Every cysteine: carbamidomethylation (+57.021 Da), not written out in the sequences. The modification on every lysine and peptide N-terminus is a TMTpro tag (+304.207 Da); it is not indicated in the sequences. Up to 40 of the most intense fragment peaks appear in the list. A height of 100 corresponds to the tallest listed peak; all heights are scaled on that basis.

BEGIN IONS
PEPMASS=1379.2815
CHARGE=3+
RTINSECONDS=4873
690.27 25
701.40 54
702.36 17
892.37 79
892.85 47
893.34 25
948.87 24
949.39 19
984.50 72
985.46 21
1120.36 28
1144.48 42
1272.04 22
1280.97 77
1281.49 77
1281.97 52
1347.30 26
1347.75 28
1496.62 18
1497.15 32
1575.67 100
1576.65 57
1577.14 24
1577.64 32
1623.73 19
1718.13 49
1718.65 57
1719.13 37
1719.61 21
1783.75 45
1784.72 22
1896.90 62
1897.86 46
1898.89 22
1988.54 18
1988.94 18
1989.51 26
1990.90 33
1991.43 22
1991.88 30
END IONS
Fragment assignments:
y3 +SYK 701.40
y6 +PAD 984.50
y7 +C 1144.48
y12 1575.67
y17++ 1120.36
b9++ 690.27
b12 +ECD 1783.75
b12++ 892.37
b13 +L 1896.90
b13++ 948.87
b18++ 1281.49
b23++ 1496.62
b24++ +C 1577.14
b27++ +PAD 1718.65
b18-H2O++ 1272.04
y3 iso1 702.36
y6 iso1 985.46
b12 iso1 1784.72
b13 iso1 1897.86
Match: GFLCRPTQDECDLPEYCDGSSAECPADSYK
Posterior probability: 0.60
Other possibilities: something unlisted (confidence 0.40)

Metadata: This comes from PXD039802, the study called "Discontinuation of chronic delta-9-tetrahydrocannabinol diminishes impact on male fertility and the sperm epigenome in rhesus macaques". The analysed material came from Macaca mulatta. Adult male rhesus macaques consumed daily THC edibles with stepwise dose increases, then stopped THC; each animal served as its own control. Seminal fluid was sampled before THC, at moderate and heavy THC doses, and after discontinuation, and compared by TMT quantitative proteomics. Experimental condition: run type: fraction series; material: seminal fluid; mixed conditions: pre-THC, moderate THC, heavy THC and post-discontinuation samples plus pooled reference. The protein sample was treated with trypsin for digestion. Run on Orbitrap Fusion. Fragment m/z values are accurate only to about 0.5.